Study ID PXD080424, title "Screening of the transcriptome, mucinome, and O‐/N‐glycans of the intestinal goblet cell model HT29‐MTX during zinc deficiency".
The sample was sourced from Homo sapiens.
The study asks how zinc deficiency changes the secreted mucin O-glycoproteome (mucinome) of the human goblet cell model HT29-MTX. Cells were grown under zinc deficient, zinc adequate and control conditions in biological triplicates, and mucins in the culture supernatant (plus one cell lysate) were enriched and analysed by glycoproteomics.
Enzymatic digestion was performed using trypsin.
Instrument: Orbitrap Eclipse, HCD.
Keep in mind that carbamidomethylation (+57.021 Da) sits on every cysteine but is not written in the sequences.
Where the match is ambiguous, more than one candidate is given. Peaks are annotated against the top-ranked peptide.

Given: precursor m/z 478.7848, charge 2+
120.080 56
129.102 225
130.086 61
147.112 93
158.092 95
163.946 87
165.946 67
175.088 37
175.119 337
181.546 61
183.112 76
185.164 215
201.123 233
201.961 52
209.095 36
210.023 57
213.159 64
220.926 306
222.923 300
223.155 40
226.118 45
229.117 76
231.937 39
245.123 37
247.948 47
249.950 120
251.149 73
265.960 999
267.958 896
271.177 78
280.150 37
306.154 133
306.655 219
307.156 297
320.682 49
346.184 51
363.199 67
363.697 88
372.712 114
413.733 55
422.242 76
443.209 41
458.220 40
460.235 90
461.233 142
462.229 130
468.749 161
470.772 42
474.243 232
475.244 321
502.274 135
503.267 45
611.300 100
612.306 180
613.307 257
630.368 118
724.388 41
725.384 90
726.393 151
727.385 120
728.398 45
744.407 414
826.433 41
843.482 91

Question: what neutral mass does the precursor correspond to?
Applying (m/z − 1.00728) × 2 yields 955.555 Da.

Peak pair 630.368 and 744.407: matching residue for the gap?
Gap of 114.039 observed, consistent with residue mass 114.043 for asparagine (N).

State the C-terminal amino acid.
Arginine, i.e. R.

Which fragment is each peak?
175.119 (y1) | 502.274 (y4) | 630.368 (y5) | 744.407 (y6) | 372.712 (y6++) | 843.482 (y7) | 422.242 (y7++) | 213.159 (b2) | 158.092 (y1-NH3) | 727.385 (y6-NH3) | 413.733 (y7-NH3++) | 185.164 (a2)

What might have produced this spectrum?
IVNKNNVR
Estimated confidence: 99%
Next best: -

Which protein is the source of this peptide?
Hepatocyte growth factor receptor (MET, P08581), residues 377 to 384.

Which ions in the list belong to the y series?
y1, y4, y5, y6 and y7.